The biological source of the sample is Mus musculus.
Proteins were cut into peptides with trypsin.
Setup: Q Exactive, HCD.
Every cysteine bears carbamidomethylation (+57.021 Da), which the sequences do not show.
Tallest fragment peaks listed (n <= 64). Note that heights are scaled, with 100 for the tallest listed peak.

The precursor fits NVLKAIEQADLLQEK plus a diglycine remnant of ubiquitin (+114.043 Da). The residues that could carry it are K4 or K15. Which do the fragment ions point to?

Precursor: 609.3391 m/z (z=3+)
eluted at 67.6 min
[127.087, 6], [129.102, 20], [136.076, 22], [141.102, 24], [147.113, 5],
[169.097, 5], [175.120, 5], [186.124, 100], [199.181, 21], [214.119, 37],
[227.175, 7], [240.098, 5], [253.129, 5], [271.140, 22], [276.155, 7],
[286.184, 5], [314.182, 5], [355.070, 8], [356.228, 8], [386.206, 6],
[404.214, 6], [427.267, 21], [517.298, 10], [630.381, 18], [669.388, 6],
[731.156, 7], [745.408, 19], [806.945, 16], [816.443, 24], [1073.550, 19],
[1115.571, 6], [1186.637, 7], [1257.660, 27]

A modification at K4 accounts for y6 at 745.408, y7 at 816.443 and y11 at 1257.660, whereas one at K15 does not. Localized to K4: NVLK[GG]AIEQADLLQEK.

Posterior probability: 99%
Fragment matches:
m/z 129.102: y1-18
m/z 147.113: y1
m/z 186.124: a2
m/z 199.181: LL-28 internal
m/z 214.119: b2
m/z 227.175: LL internal
m/z 276.155: y2
m/z 286.184: K[GG]A-28 internal
m/z 314.182: K[GG]A internal
m/z 356.228: LK[GG] internal
m/z 386.206: y3-18
m/z 404.214: y3
m/z 427.267: LK[GG]A internal
m/z 517.298: y4
m/z 630.381: y5
m/z 745.408: y6
m/z 806.945: y13^2+
m/z 816.443: y7
m/z 1073.550: y9
m/z 1186.637: y10
m/z 1257.660: y11